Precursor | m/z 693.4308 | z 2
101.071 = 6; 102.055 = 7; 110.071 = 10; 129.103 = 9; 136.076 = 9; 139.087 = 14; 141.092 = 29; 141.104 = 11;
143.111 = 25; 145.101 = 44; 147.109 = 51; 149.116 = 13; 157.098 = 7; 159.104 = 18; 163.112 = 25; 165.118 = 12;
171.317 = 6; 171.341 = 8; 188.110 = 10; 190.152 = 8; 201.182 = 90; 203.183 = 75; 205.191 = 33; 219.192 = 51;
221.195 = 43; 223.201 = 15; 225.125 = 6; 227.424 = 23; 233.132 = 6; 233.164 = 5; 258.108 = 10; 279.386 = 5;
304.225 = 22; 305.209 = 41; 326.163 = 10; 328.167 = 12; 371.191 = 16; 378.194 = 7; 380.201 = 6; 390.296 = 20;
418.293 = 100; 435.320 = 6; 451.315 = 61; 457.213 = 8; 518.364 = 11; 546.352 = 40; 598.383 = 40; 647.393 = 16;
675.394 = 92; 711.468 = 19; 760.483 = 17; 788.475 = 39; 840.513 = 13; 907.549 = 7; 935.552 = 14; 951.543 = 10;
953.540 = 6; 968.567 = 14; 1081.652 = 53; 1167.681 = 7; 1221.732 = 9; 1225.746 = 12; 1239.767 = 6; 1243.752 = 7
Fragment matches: 451.315 [y1+] | 598.383 [y2+] | 711.468 [y3+] | 840.513 [y4+] | 968.567 [y6+] | 418.293 [b1+] | 546.352 [b3+] | 675.394 [b4+] | 788.475 [b5+] | 935.552 [b6+] | 951.543 [y6-NH3+] | 390.296 [a1+] | 518.364 [a3+] | 760.483 [a5+] | 907.549 [a6+] | 258.108 [internal AGE] | 371.191 [internal AGEL] | 102.055 [Imm-E] | 305.209 [whole tag]
Putative peptide: [iTRAQ8plex]-LAGELFK[iTRAQ8plex] (confidence 45%) or [iTRAQ8plex]-LAGEFLK[iTRAQ8plex] (confidence 20%)
The peaks leave doubt about the order of one residue pair.
Observed mass: 1384.847 Da

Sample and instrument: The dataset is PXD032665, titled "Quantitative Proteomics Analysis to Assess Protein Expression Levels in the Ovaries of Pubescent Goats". Source species: Capra hircus. Sample conditions: strain: Anhui white goat; material: ovary; itraq mix: prepubertal and pubertal ovaries. Enzymatic digestion was performed using trypsin. Source instrument: Q Exactive HF.